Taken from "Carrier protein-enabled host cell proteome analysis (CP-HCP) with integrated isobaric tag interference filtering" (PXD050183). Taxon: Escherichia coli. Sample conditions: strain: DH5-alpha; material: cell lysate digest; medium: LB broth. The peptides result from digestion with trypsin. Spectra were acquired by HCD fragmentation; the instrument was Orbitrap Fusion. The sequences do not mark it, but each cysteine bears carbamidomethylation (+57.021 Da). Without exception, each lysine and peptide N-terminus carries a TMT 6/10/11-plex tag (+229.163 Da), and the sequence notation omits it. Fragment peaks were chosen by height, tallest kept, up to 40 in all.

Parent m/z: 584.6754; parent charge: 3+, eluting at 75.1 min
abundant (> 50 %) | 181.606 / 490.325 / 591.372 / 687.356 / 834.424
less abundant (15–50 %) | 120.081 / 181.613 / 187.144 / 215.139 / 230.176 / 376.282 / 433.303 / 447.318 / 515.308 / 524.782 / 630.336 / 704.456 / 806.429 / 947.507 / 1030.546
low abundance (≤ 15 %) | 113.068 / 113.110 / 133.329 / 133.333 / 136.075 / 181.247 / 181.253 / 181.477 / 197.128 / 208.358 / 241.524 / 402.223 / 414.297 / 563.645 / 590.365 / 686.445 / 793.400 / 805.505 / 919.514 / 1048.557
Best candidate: DGLDGFITITGGK (confidence 99%)
Elemental formula: C73[13C]8H132N16[15N]2O24
Theoretical neutral mass: 1750.9871 Da
Precursor mass error: +9.8 ppm
Share of listed intensity explained: 70%
Bonds covered: 11 of 12
Protein: Anaerobic glycerol-3-phosphate dehydrogenase subunit A (glpA, P0A9C1)
Measured neutral mass: 1751.004 Da
Order not shown by the fragments: D1-G2
What each peak is: y1 (376.282), y2 (433.303), y3 (490.325), y4 (591.372), y5 (704.456), y6 (805.505), b2 (402.223), b3 (515.308), b4 (630.336), b5 (687.356), b6 (834.424), b7 (947.507), b8 (1048.557), y5-H2O (686.445), b8-H2O (1030.546), a6 (806.429), a7 (919.514), internal IT-H2O (197.128), internal IT (215.139), immonium F (120.081)